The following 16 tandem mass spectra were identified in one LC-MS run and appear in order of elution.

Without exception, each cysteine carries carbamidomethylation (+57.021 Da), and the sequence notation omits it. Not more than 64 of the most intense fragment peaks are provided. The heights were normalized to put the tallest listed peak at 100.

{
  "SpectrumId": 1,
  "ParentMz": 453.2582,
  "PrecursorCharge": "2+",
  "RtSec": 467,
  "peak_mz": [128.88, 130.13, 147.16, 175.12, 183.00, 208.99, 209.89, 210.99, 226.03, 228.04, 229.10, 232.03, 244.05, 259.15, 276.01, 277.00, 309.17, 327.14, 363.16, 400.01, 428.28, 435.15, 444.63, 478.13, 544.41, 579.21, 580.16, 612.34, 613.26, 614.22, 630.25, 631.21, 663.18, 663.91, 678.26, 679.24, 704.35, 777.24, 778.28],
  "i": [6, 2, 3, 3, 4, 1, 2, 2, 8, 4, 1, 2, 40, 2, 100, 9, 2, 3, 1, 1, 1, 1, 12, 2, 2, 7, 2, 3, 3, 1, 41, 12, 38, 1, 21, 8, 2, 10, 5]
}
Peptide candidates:
1) KVVTSDTR, probability 0.99
Annotation:
- 175.12: y1
- 210.99: b2-NH3
- 228.04: b2
- 276.01: y2
- 309.17: b3-H2O
- 327.14: b3
- 478.13: y4
- 579.21: y5
- 580.16: y5 isotope
- 612.34: b6-H2O
- 613.26: b6-NH3
- 614.22: b6-NH3 isotope
- 630.25: b6
- 631.21: b6 isotope
- 678.26: y6
- 679.24: y6 isotope
- 777.24: y7
- 778.28: y7 isotope

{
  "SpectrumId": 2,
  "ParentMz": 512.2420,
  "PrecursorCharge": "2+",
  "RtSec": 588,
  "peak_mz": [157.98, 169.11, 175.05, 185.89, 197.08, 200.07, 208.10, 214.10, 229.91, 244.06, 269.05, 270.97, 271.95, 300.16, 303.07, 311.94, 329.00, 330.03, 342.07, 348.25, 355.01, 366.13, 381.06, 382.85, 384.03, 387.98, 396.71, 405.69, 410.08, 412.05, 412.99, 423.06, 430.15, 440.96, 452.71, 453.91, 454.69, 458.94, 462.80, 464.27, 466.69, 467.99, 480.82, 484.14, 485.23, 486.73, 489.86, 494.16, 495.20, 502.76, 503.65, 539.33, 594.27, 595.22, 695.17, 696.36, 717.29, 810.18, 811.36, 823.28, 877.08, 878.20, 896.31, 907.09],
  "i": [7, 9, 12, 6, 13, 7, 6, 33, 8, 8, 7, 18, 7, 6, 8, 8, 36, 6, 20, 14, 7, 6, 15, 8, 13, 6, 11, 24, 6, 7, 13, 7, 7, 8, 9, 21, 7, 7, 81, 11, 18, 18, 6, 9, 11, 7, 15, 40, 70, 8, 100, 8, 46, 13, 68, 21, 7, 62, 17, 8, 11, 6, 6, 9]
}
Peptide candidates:
1) VNDTMCKR, probability 0.99
Annotation:
- 157.98: y1-NH3
- 175.05: y1
- 185.89: a2
- 197.08: b2-NH3
- 214.10: b2
- 303.07: y2
- 311.94: b3-NH3
- 329.00: b3
- 348.25: y5^2+
- 405.69: y6^2+
- 412.05: b4-H2O
- 412.99: b4-NH3
- 430.15: b4
- 462.80: y7^2+
- 594.27: y4
- 595.22: y4 isotope
- 695.17: y5
- 696.36: y5 isotope
- 810.18: y6
- 811.36: y6 isotope

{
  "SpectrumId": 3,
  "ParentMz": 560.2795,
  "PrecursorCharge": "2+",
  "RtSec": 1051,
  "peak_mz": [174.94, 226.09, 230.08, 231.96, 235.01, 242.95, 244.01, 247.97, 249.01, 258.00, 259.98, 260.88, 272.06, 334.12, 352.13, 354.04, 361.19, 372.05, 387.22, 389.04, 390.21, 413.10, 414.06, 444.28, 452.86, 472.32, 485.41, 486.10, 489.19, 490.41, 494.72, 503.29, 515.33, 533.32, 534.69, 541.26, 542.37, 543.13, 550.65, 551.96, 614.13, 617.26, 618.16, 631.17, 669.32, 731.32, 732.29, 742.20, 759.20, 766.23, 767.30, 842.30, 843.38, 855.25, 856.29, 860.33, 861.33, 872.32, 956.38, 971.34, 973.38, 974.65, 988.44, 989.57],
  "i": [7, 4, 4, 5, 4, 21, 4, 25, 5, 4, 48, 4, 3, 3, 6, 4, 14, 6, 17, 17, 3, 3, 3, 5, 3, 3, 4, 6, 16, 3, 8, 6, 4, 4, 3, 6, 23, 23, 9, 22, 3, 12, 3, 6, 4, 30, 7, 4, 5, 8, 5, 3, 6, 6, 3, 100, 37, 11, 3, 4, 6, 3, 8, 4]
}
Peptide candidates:
1) MQENQQITK, probability 0.99
Annotation:
- 230.08: y2-H2O
- 231.96: a2
- 242.95: b2-NH3
- 247.97: y2
- 259.98: b2
- 361.19: y3
- 372.05: b3-NH3
- 389.04: b3
- 390.21: b3 isotope
- 486.10: b4-NH3
- 489.19: y4
- 494.72: y8^2+
- 551.96: parent-NH3^2+
- 614.13: b5-NH3
- 617.26: y5
- 618.16: y5 isotope
- 631.17: b5
- 731.32: y6
- 732.29: y6 isotope
- 742.20: b6-NH3
- 759.20: b6
- 842.30: y7-H2O
- 843.38: y7-NH3
- 855.25: b7-NH3
- 856.29: b7-NH3 isotope
- 860.33: y7
- 861.33: y7 isotope
- 872.32: b7
- 956.38: b8-NH3
- 971.34: y8-NH3
- 973.38: b8
- 988.44: y8
- 989.57: y8 isotope

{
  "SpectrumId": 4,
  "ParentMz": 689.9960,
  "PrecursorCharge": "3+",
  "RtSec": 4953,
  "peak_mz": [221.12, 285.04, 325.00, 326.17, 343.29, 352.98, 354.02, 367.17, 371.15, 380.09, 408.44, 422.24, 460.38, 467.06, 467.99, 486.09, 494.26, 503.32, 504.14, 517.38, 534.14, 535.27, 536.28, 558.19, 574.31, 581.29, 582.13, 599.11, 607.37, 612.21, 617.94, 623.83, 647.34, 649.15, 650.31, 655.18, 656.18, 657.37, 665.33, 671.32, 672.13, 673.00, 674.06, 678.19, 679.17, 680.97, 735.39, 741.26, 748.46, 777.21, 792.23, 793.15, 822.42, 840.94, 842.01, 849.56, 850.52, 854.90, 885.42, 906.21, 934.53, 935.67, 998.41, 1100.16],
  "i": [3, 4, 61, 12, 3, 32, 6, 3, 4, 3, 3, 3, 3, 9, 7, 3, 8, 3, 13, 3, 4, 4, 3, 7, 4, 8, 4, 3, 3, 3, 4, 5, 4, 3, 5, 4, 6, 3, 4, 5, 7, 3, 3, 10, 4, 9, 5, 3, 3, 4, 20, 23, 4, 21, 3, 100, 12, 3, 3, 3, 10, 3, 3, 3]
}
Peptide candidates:
1) EAGINNCYLEGEMVQGKR, probability 0.90
Annotation:
- 371.15: b4
- 467.06: b5-H2O
- 517.38: y9^2+
- 581.29: b6-H2O
- 582.13: b6-H2O isotope
- 735.39: y12^2+
- 792.23: y13^2+
- 849.56: y14^2+
- 934.53: y16^2+

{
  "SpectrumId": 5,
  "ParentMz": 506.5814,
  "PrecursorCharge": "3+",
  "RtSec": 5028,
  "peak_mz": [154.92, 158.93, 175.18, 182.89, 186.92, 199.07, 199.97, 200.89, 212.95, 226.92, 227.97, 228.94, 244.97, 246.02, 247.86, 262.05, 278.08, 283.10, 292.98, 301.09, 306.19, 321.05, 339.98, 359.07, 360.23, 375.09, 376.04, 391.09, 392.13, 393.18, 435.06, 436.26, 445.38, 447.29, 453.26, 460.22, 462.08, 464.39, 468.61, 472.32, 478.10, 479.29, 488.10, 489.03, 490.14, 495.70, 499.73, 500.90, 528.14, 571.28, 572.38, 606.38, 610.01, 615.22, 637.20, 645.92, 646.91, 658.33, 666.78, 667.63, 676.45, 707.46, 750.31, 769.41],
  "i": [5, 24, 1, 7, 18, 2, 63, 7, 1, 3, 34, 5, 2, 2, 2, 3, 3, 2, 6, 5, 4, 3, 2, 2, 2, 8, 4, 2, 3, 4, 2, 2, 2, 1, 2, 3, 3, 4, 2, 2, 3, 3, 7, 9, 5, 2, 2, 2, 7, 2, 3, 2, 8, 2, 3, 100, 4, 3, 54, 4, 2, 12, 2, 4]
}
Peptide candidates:
1) NIFQSDHPVAMMK, probability 0.90
Annotation:
- 199.97: a2
- 227.97: b2
- 278.08: y2
- 375.09: b3
- 645.92: y11^2+
- 676.45: y6

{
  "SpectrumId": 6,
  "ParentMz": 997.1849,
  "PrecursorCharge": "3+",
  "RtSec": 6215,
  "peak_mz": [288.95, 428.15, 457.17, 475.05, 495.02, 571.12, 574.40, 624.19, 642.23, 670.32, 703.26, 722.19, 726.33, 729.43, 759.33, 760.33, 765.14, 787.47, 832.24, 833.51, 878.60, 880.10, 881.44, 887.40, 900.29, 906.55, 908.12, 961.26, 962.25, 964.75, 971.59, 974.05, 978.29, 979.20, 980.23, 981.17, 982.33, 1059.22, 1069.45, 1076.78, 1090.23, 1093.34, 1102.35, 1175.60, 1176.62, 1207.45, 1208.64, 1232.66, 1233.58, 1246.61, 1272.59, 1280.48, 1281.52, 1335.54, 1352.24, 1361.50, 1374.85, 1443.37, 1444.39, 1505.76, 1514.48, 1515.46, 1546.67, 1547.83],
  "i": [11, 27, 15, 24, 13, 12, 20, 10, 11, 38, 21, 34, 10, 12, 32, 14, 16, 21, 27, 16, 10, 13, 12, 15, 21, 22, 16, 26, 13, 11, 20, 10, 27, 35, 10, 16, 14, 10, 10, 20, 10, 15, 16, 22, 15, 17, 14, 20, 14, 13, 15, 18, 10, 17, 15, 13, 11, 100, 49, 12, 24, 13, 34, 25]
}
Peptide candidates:
1) TELVKVPLPVVAQTAPEQQEENNADNR, probability 0.99
Annotation:
- 288.95: y2
- 457.17: y4-H2O
- 475.05: y4
- 571.12: b5 or y5-H2O
- 670.32: b6
- 703.26: y6
- 722.19: y12^2+
- 729.43: b14-H2O^2+
- 832.24: y7
- 887.40: b17^2+
- 908.12: y16^2+
- 961.26: y8
- 962.25: y8 isotope
- 1175.60: b11
- 1176.62: b11 isotope
- 1246.61: b12
- 1374.85: b13
- 1443.37: y12
- 1444.39: y12 isotope
- 1514.48: y13
- 1515.46: y13 isotope
- 1546.67: b15
- 1547.83: b15 isotope

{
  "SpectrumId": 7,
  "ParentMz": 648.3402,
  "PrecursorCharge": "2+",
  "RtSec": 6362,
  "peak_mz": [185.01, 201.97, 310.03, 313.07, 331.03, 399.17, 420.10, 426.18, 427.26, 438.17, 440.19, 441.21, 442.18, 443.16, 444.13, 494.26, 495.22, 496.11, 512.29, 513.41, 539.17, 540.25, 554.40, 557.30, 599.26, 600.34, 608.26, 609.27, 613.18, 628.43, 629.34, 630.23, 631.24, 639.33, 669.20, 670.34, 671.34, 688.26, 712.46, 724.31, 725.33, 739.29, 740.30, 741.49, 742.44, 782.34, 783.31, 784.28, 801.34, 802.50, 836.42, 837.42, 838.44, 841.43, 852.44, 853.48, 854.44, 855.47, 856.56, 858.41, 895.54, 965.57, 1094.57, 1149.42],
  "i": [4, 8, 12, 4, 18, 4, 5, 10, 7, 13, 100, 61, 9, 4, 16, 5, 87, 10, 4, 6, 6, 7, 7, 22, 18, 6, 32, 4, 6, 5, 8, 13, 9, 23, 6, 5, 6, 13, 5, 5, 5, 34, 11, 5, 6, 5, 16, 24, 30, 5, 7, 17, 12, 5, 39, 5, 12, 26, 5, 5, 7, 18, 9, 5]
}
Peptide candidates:
1) NSELLMLGQYK, probability 0.99
Annotation:
- 185.01: b2-NH3
- 201.97: b2
- 310.03: y2
- 313.07: b3-H2O
- 331.03: b3
- 420.10: y3-H2O
- 426.18: b4-H2O
- 438.17: y3
- 444.13: b4
- 495.22: y4
- 496.11: y4 isotope
- 539.17: b5-H2O
- 540.25: b5-NH3
- 557.30: b5
- 608.26: y5
- 609.27: y5 isotope
- 639.33: parent-H2O^2+
- 671.34: b6-NH3
- 688.26: b6
- 739.29: y6
- 740.30: y6 isotope
- 783.31: b7-H2O
- 784.28: b7-NH3
- 801.34: b7
- 802.50: b7 isotope
- 841.43: b8-NH3
- 852.44: y7
- 853.48: y7 isotope
- 858.41: b8
- 965.57: y8
- 1094.57: y9
- 1149.42: b10

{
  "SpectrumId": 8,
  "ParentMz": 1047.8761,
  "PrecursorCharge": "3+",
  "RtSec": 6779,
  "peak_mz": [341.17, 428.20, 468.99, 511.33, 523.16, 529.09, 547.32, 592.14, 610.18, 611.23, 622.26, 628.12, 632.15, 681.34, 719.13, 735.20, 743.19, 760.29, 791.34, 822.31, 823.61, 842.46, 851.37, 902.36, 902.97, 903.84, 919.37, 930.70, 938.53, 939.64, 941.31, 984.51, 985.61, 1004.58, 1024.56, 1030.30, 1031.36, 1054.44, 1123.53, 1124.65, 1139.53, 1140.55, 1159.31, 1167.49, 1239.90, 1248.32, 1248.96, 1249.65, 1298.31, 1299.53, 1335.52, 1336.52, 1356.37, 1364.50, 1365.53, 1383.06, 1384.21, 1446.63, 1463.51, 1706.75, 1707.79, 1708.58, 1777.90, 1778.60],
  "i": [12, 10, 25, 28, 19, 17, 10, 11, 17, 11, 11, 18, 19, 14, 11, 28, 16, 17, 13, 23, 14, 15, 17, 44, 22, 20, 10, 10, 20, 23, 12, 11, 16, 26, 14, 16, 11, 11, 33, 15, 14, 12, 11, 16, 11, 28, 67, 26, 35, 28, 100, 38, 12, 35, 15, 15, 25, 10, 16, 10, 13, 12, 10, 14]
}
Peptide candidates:
1) TSSTGLVYQVVEAGKGEAPKDSDTVVVNYK, probability 0.90
Annotation:
- 523.16: y4
- 529.09: b6-H2O
- 547.32: b6
- 622.26: y5
- 628.12: b7-H2O
- 791.34: b8-H2O
- 822.31: y7
- 919.37: b9-H2O or y8-H2O
- 939.64: y18^2+
- 1024.56: y9
- 1139.53: y10
- 1140.55: y10 isotope
- 1167.49: y22^2+
- 1248.96: y23^2+
- 1298.31: y24^2+
- 1335.52: b13
- 1336.52: b13 isotope
- 1364.50: y12
- 1365.53: y12 isotope
- 1383.06: y26^2+
- 1706.75: b17
- 1777.90: b18

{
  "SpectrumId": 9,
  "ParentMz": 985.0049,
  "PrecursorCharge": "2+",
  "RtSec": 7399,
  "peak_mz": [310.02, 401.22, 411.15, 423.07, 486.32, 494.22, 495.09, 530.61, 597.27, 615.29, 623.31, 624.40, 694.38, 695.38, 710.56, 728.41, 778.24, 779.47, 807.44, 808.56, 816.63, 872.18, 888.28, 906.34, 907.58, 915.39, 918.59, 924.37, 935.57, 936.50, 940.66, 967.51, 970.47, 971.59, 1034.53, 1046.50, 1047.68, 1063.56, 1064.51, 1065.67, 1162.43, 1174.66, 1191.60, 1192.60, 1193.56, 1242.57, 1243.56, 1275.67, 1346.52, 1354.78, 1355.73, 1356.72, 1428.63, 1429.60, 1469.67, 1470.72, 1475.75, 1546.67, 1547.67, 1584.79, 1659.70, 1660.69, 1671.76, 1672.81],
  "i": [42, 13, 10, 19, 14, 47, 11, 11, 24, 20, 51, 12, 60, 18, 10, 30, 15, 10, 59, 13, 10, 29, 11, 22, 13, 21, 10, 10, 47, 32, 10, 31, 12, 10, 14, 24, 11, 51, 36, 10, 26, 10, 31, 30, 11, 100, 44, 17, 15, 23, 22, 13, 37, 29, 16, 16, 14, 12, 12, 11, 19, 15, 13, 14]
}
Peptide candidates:
1) LLASDDYQQQLAEAIYK, probability 0.99
Annotation:
- 310.02: y2
- 494.22: y4
- 495.09: y4 isotope
- 597.27: b6-H2O
- 615.29: b6
- 623.31: y5
- 624.40: y5 isotope
- 694.38: y6
- 695.38: y6 isotope
- 778.24: b7
- 807.44: y7
- 808.56: y7 isotope
- 872.18: y15^2+
- 906.34: b8
- 935.57: y8
- 936.50: y8 isotope
- 1034.53: b9
- 1046.50: y9-NH3
- 1047.68: y9-NH3 isotope
- 1063.56: y9
- 1064.51: y9 isotope
- 1162.43: b10
- 1191.60: y10
- 1275.67: b11
- 1346.52: b12
- 1354.78: y11
- 1355.73: y11 isotope
- 1469.67: y12
- 1470.72: y12 isotope
- 1475.75: b13
- 1546.67: b14
- 1547.67: b14 isotope
- 1584.79: y13
- 1659.70: b15
- 1660.69: b15 isotope
- 1671.76: y14
- 1672.81: y14 isotope

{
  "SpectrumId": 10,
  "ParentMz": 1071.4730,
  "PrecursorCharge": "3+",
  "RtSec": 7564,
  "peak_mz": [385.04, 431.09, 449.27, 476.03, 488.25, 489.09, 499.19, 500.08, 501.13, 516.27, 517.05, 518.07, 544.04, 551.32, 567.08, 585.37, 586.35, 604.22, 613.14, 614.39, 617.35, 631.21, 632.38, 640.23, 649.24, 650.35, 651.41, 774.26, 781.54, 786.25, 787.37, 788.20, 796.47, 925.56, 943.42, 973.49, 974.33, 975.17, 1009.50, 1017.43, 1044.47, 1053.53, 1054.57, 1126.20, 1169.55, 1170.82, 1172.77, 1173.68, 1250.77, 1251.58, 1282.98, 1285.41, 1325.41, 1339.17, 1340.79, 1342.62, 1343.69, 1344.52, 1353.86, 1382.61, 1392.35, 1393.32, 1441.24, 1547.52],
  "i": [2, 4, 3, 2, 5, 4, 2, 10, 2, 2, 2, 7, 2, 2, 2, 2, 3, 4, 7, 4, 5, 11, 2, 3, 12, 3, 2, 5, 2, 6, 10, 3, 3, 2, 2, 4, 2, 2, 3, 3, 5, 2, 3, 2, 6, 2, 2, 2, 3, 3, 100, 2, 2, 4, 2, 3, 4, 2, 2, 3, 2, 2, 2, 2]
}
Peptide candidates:
1) EGFDSLPESSEQEDDM[+15.9949]LDKAWGLEPESR, probability 0.90
Annotation:
- 431.09: b4-H2O
- 449.27: b4
- 488.25: y4
- 617.35: y5
- 631.21: b6-H2O
- 632.38: b6-H2O isotope
- 649.24: b6
- 650.35: b6 isotope
- 787.37: y7
- 788.20: y7 isotope
- 973.49: y8
- 974.33: y8 isotope
- 1044.47: y9
- 1126.20: y19^2+
- 1169.55: y20^2+
- 1282.98: y22^2+
- 1339.17: y23^2+

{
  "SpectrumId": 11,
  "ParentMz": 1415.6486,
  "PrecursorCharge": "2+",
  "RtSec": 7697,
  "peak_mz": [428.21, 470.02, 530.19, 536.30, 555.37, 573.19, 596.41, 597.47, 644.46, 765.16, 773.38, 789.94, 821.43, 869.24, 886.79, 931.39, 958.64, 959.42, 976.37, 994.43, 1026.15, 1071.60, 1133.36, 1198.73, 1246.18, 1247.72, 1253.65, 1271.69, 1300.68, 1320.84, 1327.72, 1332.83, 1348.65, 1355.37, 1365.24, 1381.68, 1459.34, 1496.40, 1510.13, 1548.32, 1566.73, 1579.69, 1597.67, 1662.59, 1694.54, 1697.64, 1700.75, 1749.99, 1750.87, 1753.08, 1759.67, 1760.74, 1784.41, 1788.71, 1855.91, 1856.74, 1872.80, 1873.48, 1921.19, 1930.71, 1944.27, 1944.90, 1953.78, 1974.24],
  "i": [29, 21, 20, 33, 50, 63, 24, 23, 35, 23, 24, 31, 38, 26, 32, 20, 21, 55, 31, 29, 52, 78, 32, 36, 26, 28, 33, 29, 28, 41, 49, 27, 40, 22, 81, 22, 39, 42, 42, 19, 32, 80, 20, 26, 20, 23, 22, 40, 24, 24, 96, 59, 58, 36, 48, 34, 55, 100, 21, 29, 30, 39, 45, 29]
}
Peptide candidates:
1) AENISVAQYCQM[+15.9949]ANYLAENAPLQES, probability 0.90
Annotation:
- 428.21: b4
- 573.19: y5
- 596.41: b6-H2O
- 644.46: y6
- 959.42: b9-NH3
- 976.37: b9
- 1071.60: y10
- 1348.65: y12
- 1566.73: y14
- 1759.67: b15
- 1760.74: b15 isotope
- 1872.80: b16

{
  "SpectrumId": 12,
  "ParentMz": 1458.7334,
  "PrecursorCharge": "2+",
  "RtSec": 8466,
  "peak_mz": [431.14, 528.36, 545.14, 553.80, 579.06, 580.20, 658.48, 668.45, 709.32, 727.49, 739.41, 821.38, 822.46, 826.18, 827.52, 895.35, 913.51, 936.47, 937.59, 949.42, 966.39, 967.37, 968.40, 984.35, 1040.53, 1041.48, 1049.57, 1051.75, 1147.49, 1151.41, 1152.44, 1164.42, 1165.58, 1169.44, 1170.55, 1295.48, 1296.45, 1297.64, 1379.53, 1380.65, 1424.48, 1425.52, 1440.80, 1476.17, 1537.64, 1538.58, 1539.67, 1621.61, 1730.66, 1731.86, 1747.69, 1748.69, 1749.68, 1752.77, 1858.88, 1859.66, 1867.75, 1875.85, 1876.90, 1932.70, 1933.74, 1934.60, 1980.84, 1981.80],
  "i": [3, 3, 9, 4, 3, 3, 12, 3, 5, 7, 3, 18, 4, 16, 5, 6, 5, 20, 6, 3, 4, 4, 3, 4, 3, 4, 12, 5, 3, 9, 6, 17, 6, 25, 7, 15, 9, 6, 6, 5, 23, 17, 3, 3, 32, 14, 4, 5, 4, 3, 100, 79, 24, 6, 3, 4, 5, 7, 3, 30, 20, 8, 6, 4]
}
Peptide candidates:
1) LVEEGAQVSAGQPILEMDLDYLNANAR, probability 0.99
Annotation:
- 431.14: y4
- 545.14: y5
- 658.48: y6
- 709.32: b7-H2O
- 821.38: y7
- 822.46: y7 isotope
- 826.18: b8
- 895.35: b9-H2O
- 913.51: b9
- 936.47: y8
- 937.59: y8 isotope
- 966.39: b10-H2O
- 967.37: b10-NH3
- 984.35: b10
- 1041.48: b11
- 1049.57: y9
- 1147.49: y10-NH3
- 1151.41: b12-H2O
- 1164.42: y10
- 1165.58: y10 isotope
- 1169.44: b12
- 1170.55: b12 isotope
- 1295.48: y11
- 1296.45: y11 isotope
- 1379.53: b14
- 1380.65: b14 isotope
- 1424.48: y12
- 1425.52: y12 isotope
- 1537.64: y13
- 1538.58: y13 isotope
- 1621.61: b16
- 1730.66: y15-NH3
- 1731.86: y15-NH3 isotope
- 1747.69: y15
- 1748.69: y15 isotope
- 1752.77: b17
- 1858.88: y16-NH3
- 1867.75: b18
- 1875.85: y16
- 1876.90: y16 isotope
- 1932.70: y17
- 1933.74: y17 isotope
- 1980.84: b19
- 1981.80: b19 isotope

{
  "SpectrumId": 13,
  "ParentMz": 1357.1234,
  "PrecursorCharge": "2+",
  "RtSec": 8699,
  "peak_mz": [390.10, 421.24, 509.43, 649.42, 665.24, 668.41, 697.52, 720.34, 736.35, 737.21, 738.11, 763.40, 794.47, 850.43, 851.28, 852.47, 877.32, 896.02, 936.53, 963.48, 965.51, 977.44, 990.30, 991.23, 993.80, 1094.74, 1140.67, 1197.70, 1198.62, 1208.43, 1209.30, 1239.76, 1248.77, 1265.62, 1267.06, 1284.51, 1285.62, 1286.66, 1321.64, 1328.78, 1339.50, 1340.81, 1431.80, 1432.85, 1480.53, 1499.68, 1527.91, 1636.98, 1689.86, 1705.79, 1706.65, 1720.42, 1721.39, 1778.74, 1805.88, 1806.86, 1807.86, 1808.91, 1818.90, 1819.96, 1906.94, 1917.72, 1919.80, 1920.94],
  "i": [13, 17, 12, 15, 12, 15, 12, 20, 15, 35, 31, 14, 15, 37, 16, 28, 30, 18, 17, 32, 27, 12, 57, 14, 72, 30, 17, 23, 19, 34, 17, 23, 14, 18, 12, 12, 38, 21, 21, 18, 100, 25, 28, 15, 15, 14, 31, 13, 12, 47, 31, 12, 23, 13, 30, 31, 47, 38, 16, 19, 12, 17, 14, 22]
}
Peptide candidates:
1) [-17.0265]-QVSGM[+15.9949]EYTLCNSFGFGGTNGSLIFK, probability 0.90
Annotation:
- 794.47: b7
- 877.32: b8-H2O
- 936.53: y9
- 990.30: b9-H2O
- 991.23: b9-H2O isotope
- 993.80: y10
- 1140.67: y11
- 1197.70: y12
- 1198.62: y12 isotope
- 1208.43: y22^2+
- 1265.62: b11-NH3
- 1431.80: y14
- 1432.85: y14 isotope
- 1499.68: b13-NH3
- 1705.79: y16
- 1706.65: y16 isotope
- 1818.90: y17
- 1819.96: y17 isotope
- 1917.72: b18-H2O
- 1919.80: y18

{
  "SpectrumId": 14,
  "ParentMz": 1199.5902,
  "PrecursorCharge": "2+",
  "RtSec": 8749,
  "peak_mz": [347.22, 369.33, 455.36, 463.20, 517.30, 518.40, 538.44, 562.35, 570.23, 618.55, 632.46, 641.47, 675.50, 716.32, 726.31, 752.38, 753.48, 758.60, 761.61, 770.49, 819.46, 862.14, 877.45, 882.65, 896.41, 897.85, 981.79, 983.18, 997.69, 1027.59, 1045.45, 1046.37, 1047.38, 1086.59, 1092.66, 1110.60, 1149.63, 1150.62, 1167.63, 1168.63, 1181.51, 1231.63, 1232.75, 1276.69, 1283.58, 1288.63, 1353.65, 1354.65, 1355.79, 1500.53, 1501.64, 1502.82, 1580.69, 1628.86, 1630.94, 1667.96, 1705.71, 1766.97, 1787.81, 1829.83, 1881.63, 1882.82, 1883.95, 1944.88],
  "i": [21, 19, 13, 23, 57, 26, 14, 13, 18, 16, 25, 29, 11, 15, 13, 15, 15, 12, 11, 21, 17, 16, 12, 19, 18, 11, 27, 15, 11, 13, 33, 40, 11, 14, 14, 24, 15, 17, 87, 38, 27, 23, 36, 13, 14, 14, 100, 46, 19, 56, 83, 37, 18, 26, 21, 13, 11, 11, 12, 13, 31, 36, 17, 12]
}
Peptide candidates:
1) [-17.0265]-QPVFDAEKFWGEYSVDGLTVK, probability 0.99
Annotation:
- 347.22: y3
- 455.36: b4
- 517.30: y5
- 518.40: y5 isotope
- 570.23: b5
- 632.46: y6
- 641.47: b6
- 752.38: b7-H2O
- 753.48: b7-NH3
- 770.49: b7
- 981.79: y9
- 1027.59: b9-H2O
- 1045.45: b9
- 1046.37: y18^2+
- 1092.66: y10-H2O
- 1110.60: y10
- 1149.63: y11-H2O
- 1150.62: y11-NH3
- 1167.63: y11
- 1168.63: y11 isotope
- 1231.63: b10
- 1288.63: b11
- 1353.65: y12
- 1354.65: y12 isotope
- 1500.53: y13
- 1580.69: b13
- 1628.86: y14
- 1667.96: b14
- 1766.97: b15
- 1881.63: b16
- 1882.82: b16 isotope

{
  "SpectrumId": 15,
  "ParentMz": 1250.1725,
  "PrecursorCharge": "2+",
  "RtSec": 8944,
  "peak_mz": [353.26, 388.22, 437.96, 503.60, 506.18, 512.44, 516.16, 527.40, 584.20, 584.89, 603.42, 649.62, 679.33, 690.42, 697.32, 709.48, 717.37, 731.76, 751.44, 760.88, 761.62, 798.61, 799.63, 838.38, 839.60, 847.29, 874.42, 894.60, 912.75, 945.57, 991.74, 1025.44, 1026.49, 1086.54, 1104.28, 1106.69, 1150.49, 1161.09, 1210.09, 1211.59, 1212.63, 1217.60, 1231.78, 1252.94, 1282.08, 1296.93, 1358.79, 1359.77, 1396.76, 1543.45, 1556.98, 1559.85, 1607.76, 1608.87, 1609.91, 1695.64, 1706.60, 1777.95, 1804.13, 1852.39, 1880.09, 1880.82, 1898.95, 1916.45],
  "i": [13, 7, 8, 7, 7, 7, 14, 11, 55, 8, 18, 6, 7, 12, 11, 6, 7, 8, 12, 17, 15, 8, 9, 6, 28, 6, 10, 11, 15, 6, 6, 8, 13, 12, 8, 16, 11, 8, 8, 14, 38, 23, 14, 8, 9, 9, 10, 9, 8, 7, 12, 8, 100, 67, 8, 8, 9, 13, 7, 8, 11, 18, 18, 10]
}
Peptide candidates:
1) AISSGDM[+15.9949]TLPDLAWLNTIPVIGAK, probability 0.90
Annotation:
- 584.20: y6
- 679.33: y7-H2O
- 697.32: y7
- 798.61: y8
- 874.42: b9-H2O
- 1025.44: y10
- 1086.54: b11-H2O
- 1104.28: b11
- 1211.59: y11
- 1217.60: b12
- 1607.76: y15
- 1608.87: y15 isotope
- 1898.95: b18-NH3

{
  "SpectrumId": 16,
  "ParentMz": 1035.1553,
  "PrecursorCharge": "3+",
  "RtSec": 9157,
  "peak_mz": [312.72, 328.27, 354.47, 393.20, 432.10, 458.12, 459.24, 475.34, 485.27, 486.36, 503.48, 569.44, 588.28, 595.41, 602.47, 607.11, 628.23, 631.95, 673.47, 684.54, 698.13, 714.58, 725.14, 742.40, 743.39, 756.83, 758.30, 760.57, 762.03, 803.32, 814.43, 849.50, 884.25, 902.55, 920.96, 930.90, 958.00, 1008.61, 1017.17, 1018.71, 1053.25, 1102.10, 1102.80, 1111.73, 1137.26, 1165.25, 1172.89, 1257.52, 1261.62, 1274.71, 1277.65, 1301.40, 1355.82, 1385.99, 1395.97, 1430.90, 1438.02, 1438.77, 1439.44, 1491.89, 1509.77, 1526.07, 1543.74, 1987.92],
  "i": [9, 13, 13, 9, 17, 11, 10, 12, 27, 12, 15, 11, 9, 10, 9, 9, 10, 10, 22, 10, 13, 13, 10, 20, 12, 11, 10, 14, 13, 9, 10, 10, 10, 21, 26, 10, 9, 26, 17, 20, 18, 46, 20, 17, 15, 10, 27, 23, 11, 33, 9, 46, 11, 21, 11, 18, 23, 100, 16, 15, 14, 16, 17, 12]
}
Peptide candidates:
1) TQSWQEAAWWSEVFSYAEDRFNLPR, probability 0.90
Annotation:
- 485.27: b4-H2O
- 486.36: b4-H2O isotope
- 684.54: y11^2+
- 742.40: b6-H2O
- 803.32: a7
- 814.43: b7-NH3
- 884.25: b8-H2O
- 902.55: b8
- 1008.61: y16^2+
- 1137.26: y18^2+
- 1172.89: y19^2+
- 1257.52: b10-NH3
- 1274.71: b10
- 1301.40: y21^2+
- 1438.02: y23^2+

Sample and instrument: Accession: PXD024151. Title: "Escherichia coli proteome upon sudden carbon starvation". Source species: Escherichia coli. Experimental condition: material: cells. For digestion, trypsin was used. Data were collected with CID fragmentation on LTQ Orbitrap Elite. Fragment masses are of low resolution, good to about 0.5 m/z.